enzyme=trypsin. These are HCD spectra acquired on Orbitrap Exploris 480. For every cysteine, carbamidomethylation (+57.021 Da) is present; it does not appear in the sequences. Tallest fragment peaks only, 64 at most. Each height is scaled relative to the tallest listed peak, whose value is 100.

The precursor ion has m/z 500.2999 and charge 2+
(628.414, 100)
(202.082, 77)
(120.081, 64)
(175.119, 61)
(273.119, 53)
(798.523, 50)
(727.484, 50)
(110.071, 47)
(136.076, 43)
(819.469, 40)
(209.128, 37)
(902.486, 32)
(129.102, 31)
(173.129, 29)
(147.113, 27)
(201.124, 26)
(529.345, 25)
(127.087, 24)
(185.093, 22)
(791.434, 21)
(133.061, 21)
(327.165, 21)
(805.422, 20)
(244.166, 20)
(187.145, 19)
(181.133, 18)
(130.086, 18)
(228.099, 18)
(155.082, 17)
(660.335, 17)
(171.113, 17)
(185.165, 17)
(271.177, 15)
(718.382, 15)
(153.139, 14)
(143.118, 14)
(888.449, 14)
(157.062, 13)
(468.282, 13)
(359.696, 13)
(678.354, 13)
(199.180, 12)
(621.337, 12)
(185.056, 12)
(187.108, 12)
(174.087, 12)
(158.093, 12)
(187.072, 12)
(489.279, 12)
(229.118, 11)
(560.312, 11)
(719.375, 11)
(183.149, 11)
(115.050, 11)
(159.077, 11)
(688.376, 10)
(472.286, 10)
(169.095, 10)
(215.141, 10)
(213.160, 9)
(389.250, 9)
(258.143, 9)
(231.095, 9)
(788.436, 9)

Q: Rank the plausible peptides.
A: SNAVVQILR [0.99]

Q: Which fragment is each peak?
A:
158.093	y1-NH3
174.087	a2
175.119	y1
185.056	b2-NH3
202.082	b2
271.177	y2-NH3
273.119	b3
529.345	y4
628.414	y5
727.484	y6
798.523	y7